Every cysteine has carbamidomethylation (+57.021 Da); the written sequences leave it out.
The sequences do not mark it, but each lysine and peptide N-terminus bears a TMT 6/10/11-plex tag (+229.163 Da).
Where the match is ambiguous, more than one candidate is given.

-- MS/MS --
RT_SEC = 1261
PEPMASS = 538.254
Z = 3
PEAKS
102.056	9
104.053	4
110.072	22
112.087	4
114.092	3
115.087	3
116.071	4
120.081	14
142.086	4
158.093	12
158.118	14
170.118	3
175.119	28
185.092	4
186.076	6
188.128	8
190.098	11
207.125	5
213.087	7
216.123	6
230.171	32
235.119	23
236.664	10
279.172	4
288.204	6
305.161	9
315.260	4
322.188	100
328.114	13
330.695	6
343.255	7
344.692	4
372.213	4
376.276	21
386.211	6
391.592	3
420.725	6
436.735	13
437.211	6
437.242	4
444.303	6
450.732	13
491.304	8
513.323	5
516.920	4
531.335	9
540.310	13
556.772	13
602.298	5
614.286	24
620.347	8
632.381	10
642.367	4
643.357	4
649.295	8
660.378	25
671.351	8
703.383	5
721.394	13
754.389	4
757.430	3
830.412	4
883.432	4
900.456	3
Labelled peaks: 175.12 [y1], 322.19 [y2], 437.21 [y3], 649.30 [y5], 279.17 [b3 2+], 344.69 [b4 2+], 158.09 [y1-NH3], 305.16 [y2-NH3], 540.31 [b3-NH3], 671.35 [b4-NH3], 900.46 [b6-CH4SO], 516.92 [p-CH4SO 3+], 328.11 [internal PDD], 102.06 [imm E], 104.05 [imm M], 112.09 [imm R-NH3], 120.08 [imm F], 230.17 [intact tag]
Candidate: RNGMM[Oxidation]EPDDFR, good
Calculated mass: 1611.7337 Da
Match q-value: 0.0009
Protein's organism: Mus musculus
Precursor neutral mass: 1611.740 Da

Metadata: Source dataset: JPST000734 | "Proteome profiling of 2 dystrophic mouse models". The sample was obtained from Mus musculus. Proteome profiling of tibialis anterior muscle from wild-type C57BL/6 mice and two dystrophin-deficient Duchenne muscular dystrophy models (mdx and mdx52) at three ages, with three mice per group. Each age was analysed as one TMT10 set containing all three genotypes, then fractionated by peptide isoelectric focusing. Conditions of this sample: strain: C57BL/6 background; material: tibialis anterior muscle; health: mixed: healthy and Duchenne muscular dystrophy models; time: 80 weeks of age; multiplexed genotypes: wild type, mdx, mdx52 (3 mice each); fraction: IEF fraction 58. The enzyme used for digestion was trypsin. Instrument = Q Exactive; fragmentation = HCD.